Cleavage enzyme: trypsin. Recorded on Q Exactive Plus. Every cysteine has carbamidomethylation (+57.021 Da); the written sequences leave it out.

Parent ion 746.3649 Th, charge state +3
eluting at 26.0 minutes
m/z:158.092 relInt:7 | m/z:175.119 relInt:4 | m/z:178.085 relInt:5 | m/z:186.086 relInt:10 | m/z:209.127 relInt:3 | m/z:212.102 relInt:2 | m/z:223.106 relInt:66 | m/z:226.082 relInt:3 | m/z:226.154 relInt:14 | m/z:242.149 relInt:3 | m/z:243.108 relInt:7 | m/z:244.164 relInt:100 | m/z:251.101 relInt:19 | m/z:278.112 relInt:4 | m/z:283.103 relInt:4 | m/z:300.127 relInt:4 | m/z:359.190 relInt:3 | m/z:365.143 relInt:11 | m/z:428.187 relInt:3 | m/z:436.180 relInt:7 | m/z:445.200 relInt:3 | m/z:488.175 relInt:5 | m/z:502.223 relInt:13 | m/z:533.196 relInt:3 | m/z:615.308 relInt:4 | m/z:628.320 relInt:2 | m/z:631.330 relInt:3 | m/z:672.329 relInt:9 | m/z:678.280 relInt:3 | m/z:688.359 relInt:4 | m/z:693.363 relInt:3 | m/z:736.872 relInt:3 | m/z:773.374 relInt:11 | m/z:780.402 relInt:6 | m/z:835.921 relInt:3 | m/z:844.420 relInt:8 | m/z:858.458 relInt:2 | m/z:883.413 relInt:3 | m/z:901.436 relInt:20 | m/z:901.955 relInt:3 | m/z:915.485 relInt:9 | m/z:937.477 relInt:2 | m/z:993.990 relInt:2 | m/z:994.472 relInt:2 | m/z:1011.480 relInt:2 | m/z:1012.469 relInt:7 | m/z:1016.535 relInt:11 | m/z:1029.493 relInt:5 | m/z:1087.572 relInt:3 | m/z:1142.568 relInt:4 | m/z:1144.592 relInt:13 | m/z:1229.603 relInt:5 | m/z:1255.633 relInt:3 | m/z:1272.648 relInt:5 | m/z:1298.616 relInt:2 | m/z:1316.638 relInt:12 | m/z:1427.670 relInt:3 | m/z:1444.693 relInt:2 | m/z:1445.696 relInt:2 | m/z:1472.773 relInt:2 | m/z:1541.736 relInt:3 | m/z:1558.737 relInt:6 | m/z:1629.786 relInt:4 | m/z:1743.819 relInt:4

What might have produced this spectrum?
SYNANQSSLQGATGLGGSGKDPK
Match probability: 99%

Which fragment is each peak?
158.09 is int. NA-28, 186.09 is int. NA, 223.11 is a2, 226.15 is y2-18, 242.15 is int. LQ, 243.11 is int. NQ, 244.16 is y2, 251.10 is b2, 278.11 is int. YN, 300.13 is int. NAN, 359.19 is y3, 365.14 is b3, 428.19 is int. NANQ, 436.18 is b4, 533.20 is b5-17, 628.32 is y14-17^2+, 631.33 is y6, 678.28 is b6, 688.36 is y7, 693.36 is y15^2+, 780.40 is y17^2+, 835.92 is y18-17^2+, 844.42 is y18^2+, 858.46 is y9, 915.49 is y10, 993.99 is y21^2+, 1016.54 is y11, 1087.57 is y12, 1144.59 is y13, 1255.63 is y14-17, 1272.65 is y14, 1472.77 is y16